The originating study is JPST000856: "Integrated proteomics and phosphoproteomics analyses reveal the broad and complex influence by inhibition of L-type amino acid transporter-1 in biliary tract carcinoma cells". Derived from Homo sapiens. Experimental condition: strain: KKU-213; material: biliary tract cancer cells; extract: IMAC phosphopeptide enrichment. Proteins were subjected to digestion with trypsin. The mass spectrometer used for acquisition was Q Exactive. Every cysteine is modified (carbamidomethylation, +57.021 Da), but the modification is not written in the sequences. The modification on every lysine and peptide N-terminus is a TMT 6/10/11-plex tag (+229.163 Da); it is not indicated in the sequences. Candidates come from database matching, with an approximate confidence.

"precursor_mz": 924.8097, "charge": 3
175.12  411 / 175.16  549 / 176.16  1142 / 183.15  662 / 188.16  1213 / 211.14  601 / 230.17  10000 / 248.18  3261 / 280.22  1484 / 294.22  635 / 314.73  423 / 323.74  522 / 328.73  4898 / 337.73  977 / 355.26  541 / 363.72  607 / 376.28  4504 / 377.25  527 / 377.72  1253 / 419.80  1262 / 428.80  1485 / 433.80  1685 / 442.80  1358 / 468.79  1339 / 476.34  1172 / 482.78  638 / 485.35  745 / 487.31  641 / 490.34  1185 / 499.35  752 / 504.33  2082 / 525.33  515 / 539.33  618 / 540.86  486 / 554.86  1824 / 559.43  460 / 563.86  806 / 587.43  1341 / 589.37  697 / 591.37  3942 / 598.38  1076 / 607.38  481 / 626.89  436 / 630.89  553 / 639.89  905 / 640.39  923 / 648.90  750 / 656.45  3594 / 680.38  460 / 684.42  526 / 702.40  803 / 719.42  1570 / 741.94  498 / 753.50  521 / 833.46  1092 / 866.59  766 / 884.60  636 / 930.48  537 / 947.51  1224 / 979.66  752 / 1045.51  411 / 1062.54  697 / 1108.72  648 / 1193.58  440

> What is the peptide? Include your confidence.
1) KS[Phospho]PLIESTANMDNNQSQK (prob. 99%)

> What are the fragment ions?
183.15 (internal PL-CO), 211.14 (internal PL), 230.17 (cleaved tag), 294.22 (b1(2+)), 328.73 (b2-H3PO4(2+)), 376.28 (y1), 377.25 (b3-H3PO4(2+)), 377.72 (b2(2+)), 433.80 (b4-H3PO4(2+)), 482.78 (b4(2+)), 487.31 (y2-NH3), 490.34 (b5-H3PO4(2+)), 504.33 (y2), 539.33 (b5(2+)), 554.86 (b6-H3PO4(2+)), 559.43 (a1), 587.43 (b1), 591.37 (y3), 598.38 (b7-H3PO4(2+)), 648.90 (b8-H3PO4(2+)), 656.45 (b2-H3PO4), 684.42 (b9-H3PO4(2+)), 702.40 (y4-NH3), 719.42 (y4), 753.50 (b3-H3PO4), 833.46 (y5), 866.59 (b4-H3PO4), 930.48 (y6-NH3), 947.51 (y6), 979.66 (b5-H3PO4), 1045.51 (y7-NH3), 1062.54 (y7), 1108.72 (b6-H3PO4), 1193.58 (y8)

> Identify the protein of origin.
Protein phosphatase 1 regulatory subunit 12A (PPP1R12A, O14974), residues 298 to 315.

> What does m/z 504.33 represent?
m/z 504.33 is y2: the last 2 residues (QK), charge 1+.

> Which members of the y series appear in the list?
y1, y2, y3, y4, y5, y6, y7 and y8.